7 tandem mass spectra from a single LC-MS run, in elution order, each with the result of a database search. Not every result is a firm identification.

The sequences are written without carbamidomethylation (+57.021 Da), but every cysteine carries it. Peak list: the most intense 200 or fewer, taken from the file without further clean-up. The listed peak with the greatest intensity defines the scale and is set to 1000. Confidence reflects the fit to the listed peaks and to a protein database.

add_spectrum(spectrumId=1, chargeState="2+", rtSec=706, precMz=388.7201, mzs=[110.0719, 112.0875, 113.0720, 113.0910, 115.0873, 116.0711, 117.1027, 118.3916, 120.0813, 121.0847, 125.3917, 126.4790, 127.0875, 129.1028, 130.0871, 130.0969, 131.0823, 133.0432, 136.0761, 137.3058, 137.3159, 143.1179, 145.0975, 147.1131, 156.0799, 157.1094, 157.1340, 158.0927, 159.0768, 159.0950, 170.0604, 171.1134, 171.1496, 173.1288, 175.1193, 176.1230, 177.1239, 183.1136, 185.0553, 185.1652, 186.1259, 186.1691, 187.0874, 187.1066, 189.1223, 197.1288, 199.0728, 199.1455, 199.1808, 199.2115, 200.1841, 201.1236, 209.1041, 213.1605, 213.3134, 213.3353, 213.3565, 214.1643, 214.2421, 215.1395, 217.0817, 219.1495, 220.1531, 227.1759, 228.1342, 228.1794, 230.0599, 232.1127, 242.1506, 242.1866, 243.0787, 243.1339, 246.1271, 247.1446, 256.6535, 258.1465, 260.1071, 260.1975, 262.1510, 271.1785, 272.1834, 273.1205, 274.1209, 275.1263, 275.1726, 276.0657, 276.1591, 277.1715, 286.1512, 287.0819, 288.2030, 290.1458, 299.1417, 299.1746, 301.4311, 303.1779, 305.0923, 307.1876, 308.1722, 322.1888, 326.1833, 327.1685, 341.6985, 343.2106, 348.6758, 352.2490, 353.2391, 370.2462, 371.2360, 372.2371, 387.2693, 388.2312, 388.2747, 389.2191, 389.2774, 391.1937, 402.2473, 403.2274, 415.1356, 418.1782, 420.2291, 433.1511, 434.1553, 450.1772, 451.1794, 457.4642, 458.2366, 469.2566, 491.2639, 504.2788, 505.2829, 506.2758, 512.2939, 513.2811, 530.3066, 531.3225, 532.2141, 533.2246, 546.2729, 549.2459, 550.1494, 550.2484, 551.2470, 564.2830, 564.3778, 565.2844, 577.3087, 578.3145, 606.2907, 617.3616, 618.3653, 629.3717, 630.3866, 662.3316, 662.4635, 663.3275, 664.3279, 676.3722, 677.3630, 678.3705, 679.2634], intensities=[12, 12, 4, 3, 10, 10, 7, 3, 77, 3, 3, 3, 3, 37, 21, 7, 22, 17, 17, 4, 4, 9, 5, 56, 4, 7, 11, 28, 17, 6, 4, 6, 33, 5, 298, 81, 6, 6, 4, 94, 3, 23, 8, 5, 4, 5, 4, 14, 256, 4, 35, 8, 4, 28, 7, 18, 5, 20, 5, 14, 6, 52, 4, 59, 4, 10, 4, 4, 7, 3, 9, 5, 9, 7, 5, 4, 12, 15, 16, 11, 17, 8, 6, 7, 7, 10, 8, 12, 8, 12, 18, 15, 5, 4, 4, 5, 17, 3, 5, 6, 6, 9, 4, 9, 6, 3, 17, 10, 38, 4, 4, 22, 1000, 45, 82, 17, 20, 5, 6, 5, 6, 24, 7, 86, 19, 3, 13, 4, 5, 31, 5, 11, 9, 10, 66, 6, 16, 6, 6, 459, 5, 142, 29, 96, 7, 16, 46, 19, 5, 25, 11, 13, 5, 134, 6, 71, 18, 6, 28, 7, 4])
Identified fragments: nothing assigned
Best match: no confident match

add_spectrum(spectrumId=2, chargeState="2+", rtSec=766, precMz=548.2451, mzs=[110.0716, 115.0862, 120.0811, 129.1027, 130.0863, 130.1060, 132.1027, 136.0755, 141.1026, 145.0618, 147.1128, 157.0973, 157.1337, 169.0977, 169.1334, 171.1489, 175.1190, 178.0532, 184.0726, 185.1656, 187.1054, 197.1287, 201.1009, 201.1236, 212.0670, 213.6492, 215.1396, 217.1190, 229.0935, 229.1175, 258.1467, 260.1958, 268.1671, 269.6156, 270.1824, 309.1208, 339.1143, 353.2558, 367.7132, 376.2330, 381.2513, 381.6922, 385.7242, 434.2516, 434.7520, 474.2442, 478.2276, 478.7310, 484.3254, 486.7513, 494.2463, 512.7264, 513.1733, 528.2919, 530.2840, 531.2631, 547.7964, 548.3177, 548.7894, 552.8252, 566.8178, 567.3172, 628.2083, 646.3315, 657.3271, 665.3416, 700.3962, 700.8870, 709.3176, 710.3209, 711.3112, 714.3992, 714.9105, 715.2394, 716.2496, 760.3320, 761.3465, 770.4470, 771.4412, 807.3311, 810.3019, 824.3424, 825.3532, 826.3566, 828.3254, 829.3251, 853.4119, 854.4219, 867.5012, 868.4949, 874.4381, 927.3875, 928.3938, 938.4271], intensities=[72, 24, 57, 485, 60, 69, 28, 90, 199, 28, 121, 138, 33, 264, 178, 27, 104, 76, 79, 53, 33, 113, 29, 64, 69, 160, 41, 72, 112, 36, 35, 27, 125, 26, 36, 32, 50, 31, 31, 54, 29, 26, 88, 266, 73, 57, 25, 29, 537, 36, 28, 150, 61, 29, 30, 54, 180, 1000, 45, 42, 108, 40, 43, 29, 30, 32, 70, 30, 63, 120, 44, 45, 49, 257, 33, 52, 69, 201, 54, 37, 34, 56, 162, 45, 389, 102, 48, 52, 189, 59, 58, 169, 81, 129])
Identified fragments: nothing assigned
Best match: no reliable match

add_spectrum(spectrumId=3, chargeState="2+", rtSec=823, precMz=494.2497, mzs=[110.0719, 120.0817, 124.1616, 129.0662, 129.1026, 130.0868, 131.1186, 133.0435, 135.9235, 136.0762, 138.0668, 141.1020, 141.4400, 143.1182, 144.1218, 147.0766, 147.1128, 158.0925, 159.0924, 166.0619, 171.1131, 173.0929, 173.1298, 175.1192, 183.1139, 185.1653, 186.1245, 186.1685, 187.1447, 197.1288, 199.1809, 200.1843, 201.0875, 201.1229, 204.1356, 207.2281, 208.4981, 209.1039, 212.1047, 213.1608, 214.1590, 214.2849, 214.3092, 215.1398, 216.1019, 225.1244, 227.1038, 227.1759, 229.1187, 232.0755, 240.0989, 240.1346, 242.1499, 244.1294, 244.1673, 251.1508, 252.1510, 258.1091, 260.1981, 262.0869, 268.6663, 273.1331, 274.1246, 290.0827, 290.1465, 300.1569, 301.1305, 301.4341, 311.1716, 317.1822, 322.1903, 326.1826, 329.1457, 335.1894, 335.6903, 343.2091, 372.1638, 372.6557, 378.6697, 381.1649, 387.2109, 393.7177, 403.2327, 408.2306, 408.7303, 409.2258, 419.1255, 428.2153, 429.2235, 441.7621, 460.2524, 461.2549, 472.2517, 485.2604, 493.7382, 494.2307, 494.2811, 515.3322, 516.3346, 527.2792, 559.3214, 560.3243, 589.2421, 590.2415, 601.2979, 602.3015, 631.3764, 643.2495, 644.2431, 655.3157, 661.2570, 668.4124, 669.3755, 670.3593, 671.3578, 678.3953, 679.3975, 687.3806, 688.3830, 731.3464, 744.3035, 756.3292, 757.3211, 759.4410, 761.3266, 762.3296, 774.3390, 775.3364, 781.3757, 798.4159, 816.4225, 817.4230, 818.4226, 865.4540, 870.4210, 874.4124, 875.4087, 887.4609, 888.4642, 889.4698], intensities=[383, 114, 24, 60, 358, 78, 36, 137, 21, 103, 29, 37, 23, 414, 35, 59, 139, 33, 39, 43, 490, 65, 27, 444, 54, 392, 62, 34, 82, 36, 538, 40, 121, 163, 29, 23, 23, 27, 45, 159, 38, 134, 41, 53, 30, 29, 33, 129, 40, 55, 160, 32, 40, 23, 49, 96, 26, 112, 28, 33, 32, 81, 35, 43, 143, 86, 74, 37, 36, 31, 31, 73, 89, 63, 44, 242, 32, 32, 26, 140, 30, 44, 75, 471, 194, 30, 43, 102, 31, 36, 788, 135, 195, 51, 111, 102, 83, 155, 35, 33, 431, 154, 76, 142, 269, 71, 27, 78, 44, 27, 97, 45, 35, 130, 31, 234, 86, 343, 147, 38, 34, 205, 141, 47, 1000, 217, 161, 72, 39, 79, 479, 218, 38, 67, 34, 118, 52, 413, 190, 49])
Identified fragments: 175.1192 is y1, 343.2091 is y3, 472.2517 is y4, 601.2979 is y5, 761.3266 is y6, 381.1649 is y6 2+, 874.4124 is y7, 227.1759 is b2, 387.2109 is b3, 158.0925 is y1-NH3, 326.1826 is y3-NH3, 744.3035 is y6-NH3, 372.1638 is y6-H2O 2+, 372.6557 is y6-NH3 2+, 199.1809 is a2, 419.1255 is internal CEE, 133.0435 is immonium C(cam), 200.1843 is a2 M+1, 602.3015 is y5 M+1, 762.3296 is y6 M+1, 875.4087 is y7 M+1
Best match: LLCEEPAR (0.95)
Modified residues: only the fixed ones; Elemental formula: C41H70N12O14S; Intensity explained: 23%; Order taken from the database: P6-A7
Likely interfering peptide: VAEQVGIDR (2+), giving 171.1131 is b2, 290.1465 is y2, 300.1569 is b3, 403.2327 is y3, 428.2153 is b4, 460.2524 is y4, 527.2792 is b5, 559.3214 is y5, 687.3806 is y6, 816.4225 is y7, 887.4609 is y8

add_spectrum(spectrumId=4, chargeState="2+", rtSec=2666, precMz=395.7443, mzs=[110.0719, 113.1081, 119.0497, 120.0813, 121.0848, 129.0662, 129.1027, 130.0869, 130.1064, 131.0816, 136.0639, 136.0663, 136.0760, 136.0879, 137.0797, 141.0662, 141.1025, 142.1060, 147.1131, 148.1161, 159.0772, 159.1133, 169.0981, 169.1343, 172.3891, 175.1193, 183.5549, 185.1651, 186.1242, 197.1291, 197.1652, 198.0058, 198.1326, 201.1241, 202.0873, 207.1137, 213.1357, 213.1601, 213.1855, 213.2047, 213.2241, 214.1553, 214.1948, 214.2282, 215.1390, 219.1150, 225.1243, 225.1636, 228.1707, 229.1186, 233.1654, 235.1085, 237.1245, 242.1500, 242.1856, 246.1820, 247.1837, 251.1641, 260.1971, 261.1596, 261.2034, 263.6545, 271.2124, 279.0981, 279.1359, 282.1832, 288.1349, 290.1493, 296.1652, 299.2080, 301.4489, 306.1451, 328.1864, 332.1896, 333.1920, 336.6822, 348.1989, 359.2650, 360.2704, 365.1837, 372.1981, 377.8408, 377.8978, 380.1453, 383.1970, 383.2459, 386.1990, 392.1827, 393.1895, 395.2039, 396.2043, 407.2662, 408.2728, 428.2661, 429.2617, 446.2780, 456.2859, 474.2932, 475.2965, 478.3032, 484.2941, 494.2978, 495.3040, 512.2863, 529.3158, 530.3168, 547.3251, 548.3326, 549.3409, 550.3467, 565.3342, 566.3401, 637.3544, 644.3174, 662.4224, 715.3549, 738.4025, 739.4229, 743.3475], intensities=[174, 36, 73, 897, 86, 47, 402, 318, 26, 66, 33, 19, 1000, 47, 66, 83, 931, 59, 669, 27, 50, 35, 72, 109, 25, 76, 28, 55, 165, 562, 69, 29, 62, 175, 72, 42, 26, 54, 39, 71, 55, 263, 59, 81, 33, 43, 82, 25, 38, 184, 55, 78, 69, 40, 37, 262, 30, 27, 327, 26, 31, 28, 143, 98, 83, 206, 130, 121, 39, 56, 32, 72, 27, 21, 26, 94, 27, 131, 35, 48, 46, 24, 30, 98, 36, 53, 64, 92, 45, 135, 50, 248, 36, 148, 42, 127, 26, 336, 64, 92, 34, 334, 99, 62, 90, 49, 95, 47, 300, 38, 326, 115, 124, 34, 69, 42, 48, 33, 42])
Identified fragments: 147.1131 is y1, 186.1242 is b2, 299.2080 is b3, 446.2780 is b4, 547.3251 is b5, 129.1027 is y1-H2O, 130.0869 is y1-NH3, 328.1864 is y3-NH3, 169.0981 is b2-NH3, 282.1832 is b3-NH3, 428.2661 is b4-H2O, 529.3158 is b5-H2O, 271.2124 is a3, 120.0813 is immonium F, 121.0848 is immonium F M+1, 130.1064 is y1-H2O M+1, 148.1161 is y1 M+1, 530.3168 is b5-H2O M+1, 548.3326 is b5 M+1
Best match: KGIFTPK (0.60)

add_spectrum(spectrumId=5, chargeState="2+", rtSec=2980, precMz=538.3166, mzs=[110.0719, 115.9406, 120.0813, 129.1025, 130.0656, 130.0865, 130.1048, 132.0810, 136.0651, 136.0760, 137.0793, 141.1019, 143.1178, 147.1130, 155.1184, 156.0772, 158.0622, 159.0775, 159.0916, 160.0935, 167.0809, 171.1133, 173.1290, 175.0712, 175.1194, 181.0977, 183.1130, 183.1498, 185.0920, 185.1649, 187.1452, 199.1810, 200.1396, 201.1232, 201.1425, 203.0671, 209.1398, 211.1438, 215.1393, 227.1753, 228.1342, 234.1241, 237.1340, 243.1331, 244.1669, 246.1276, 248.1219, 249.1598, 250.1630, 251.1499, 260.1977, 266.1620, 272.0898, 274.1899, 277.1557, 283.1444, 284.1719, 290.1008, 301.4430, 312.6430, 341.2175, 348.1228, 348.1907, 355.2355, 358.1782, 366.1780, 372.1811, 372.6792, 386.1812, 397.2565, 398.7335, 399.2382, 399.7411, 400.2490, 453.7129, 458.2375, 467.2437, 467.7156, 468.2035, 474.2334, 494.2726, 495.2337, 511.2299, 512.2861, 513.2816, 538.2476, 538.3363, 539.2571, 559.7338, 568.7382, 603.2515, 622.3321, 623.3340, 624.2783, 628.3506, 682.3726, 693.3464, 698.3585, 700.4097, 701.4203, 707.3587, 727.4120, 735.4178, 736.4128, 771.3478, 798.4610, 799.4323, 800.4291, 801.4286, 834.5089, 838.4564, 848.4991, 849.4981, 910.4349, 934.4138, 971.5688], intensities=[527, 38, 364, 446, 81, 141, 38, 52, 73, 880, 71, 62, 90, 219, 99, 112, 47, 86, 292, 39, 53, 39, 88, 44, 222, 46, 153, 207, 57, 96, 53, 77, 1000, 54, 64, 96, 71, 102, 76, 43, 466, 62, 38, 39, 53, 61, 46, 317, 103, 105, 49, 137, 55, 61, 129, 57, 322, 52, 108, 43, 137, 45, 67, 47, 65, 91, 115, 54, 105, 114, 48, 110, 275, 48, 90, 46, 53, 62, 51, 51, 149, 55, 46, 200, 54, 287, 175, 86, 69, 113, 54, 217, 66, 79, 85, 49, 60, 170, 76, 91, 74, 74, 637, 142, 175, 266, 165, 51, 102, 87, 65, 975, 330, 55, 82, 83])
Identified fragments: 175.1194 is y1, 274.1899 is y2, 494.2726 is y4, 622.3321 is y5, 735.4178 is y6, 848.4991 is y7, 228.1342 is b2, 341.2175 is b3, 727.4120 is b6-H2O, 200.1396 is a2, 355.2355 is internal ILQ, 136.0760 is immonium Y, 137.0793 is immonium Y M+1, 201.1425 is a2 M+1, 623.3340 is y5 M+1, 849.4981 is y7 M+1
Best match: NIILQYGVR (0.85)
Modified residues: none; Elemental formula: C49H82N14O13; Intensity explained: 34%; Order taken from the database: N1-I2, Y6-G7

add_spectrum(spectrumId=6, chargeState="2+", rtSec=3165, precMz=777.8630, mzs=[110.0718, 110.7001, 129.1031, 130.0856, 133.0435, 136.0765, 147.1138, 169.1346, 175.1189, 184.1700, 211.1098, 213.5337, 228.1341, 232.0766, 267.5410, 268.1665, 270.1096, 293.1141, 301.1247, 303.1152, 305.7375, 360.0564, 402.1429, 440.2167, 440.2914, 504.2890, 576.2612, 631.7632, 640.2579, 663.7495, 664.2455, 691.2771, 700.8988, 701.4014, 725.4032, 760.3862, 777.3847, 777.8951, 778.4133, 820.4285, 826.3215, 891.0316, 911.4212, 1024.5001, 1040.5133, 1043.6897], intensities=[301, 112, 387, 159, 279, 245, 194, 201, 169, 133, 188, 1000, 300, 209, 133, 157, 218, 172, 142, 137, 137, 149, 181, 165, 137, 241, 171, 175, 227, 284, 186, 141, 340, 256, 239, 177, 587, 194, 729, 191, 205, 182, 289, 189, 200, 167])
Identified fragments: 147.1138 is y1, 504.2890 is y4, 911.4212 is y7, 1024.5001 is y8, 232.0766 is b2, 129.1031 is y1-H2O, 130.0856 is y1-NH3, 440.2914 is y4-CH4SO, 133.0435 is immonium C(cam), 136.0765 is immonium Y
Best match: ACEGLLYDEPLM[Oxidation]K (0.85)
Modified residues: oxidation on M12; Elemental formula: C67H107N15O23S2; Intensity explained: 21%; Order taken from the database: A1-C2, E3-L5, Y7-E9, P10-M12

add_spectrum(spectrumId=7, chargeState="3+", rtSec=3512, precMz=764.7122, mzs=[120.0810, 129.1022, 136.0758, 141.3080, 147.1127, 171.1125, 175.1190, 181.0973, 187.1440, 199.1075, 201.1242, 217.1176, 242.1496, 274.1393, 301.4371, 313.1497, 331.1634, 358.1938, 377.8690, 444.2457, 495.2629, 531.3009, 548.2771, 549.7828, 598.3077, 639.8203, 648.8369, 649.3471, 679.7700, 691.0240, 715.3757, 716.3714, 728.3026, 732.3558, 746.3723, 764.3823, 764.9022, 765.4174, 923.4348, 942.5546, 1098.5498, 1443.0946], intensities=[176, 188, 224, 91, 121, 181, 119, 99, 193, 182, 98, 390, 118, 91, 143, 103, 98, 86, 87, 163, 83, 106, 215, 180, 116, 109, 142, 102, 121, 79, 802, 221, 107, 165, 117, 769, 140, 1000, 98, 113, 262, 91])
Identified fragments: nothing assigned
Best match: no peptide assigned

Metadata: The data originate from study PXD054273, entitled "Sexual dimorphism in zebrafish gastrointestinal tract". Sample source (organism): Danio rerio. Sample conditions: material: gastrointestinal tract. Digestion enzyme: trypsin. Fragmentation by HCD; spectra measured on Q Exactive HF.